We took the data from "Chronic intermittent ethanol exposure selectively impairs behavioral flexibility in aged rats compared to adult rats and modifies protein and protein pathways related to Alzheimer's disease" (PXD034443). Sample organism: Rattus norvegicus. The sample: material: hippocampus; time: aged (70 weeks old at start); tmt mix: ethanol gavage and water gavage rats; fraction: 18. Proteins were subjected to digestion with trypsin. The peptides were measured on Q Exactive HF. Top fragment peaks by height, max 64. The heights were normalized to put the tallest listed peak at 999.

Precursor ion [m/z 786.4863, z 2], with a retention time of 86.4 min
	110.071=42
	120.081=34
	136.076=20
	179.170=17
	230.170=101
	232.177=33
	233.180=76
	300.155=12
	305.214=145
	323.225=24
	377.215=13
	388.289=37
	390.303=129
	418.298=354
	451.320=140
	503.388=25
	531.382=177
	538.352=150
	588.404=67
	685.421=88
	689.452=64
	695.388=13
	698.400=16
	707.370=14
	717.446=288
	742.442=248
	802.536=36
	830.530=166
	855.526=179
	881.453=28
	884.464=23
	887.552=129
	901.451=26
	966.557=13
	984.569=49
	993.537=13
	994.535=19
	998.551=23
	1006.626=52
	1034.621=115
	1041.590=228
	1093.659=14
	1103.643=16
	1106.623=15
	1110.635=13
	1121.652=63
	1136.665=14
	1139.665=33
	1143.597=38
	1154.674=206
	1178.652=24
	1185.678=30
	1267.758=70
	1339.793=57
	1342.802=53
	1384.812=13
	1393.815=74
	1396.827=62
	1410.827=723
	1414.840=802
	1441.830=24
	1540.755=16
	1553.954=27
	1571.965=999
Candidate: [+304.2071]-LLGELGFSK[+304.2071], probability 99%
Error: +0.0 ppm
Share of listed intensity explained: 62%
Cleavages seen: 8 of 8
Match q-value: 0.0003
Order taken from the database: none
Ion assignments: 120.081 F immonium, 300.155 int. LGE, 305.214 intact tag, 390.303 a1, 418.298 b1, 451.320 y1, 503.388 a2, 531.382 b2, 538.352 y2, 588.404 b3, 685.421 y3, 689.452 a4, 717.446 b4, 742.442 y4, 802.536 a5, 830.530 b5, 855.526 y5, 887.552 b6, 966.557 y6-H2O, 984.569 y6, 1006.626 a7, 1034.621 b7, 1041.590 y7, 1093.659 a8, 1103.643 b8-H2O, 1121.652 b8, 1136.665 y8-H2O, 1154.674 y8, 1571.965 p